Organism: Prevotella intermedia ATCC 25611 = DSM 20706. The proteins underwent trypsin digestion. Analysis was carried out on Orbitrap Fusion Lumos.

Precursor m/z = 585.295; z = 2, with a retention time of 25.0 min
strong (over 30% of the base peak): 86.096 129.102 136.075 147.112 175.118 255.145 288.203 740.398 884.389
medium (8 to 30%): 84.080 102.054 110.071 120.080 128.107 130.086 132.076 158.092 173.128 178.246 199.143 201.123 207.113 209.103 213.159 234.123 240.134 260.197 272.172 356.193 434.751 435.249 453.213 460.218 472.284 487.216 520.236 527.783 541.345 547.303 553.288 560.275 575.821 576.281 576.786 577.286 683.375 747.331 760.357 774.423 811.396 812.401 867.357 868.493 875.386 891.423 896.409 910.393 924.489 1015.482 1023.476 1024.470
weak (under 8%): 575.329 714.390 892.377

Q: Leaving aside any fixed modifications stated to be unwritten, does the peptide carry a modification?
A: The answer is no.

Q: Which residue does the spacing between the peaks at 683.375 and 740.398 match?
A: The distance between the peaks is 57.023, which fits the residue mass of glycine (G), 57.021.

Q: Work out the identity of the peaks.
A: 147.11 = y1 +K, 260.20 = y2 +I, 683.38 = y5 +PYY, 740.40 = y6 +G, 868.49 = y7 +K, 434.75 = y7++, 527.78 = y9++ +GE, 487.22 = b5, 747.33 = b7 +PY, 910.39 = b8 +Y, 1023.48 = b9 +I, 129.10 = y1-H2O, 130.09 = y1-NH3, 892.38 = b8-H2O, 576.79 = parent-NH3++, 84.08 = immonium K-NH3, 86.10 = immonium L/I, 102.05 = immonium E, 136.08 = immonium Y, 577.29 = parent-NH3++ M+1

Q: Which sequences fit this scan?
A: DGEKGPYYIK (0.99)

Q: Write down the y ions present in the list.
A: y1, y2, y5, y6, y7 and y9.

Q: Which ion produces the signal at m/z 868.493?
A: That peak, m/z 868.493, is y7: the last 7 residues (KGPYYIK), charge 1+.